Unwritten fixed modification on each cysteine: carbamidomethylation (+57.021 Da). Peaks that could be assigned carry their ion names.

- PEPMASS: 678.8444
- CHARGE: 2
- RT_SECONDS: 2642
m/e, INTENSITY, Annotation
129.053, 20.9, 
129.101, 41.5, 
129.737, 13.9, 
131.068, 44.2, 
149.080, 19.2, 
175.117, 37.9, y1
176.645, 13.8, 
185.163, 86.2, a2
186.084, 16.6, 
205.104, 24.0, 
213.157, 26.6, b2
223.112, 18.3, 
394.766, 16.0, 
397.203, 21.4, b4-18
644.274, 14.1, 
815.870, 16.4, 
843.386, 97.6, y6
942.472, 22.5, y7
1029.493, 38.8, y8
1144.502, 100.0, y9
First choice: VIDSVYYENVR
How sure: 99%
Precursor mass error: +1.6 ppm
Explained intensity: 62%
Backbone bonds with an ion: 5 of 10
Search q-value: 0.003
Observed mass: 1355.674 Da
Residues whose order the peaks leave open: V1-I2, Y6-V10

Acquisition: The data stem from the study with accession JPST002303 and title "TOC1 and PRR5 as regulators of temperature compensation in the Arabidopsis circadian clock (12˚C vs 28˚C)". Source organism: Arabidopsis thaliana. Peptides were generated by digestion with trypsin. Mass spectrometer: Orbitrap Exploris 480. Fragmentation method: HCD.